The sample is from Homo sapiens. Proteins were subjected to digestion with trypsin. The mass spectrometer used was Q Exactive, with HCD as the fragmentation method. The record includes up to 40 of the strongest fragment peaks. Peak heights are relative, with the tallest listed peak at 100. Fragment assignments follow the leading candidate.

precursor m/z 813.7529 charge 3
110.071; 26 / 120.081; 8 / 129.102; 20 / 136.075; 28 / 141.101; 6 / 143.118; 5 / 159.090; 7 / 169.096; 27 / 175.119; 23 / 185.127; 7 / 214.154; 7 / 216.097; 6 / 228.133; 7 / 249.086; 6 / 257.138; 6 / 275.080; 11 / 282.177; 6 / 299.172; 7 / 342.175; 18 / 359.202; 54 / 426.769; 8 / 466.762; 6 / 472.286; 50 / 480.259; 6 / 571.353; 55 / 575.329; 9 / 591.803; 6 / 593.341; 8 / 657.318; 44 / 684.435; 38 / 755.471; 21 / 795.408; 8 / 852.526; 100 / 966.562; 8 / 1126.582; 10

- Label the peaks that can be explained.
  Imm-H at 110.071 | Imm-Y at 136.075 | PA-CO internal at 141.101 | PA internal at 169.096 | y1+ at 175.119 | AL internal at 185.127 | a2+ at 214.154 | NT internal at 216.097 | y4-NH3++ at 228.133 | NC[Carbamidomethyl] internal at 275.080 | y3-NH3+ at 342.175 | y3+ at 359.202 | y8++ at 426.769 | y4+ at 472.286 | b4+ at 480.259 | y5+ at 571.353 | b5-H2O+ at 575.329 | b10-NH3++ at 591.803 | b5+ at 593.341 | b11++ at 657.318 | y6+ at 684.435 | y7+ at 755.471 | y8+ at 852.526 | y9+ at 966.562 | y10+ at 1126.582

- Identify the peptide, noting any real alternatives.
  QIHTLYLDNTNC[Carbamidomethyl]NPALVLPSR (near certain, 99%)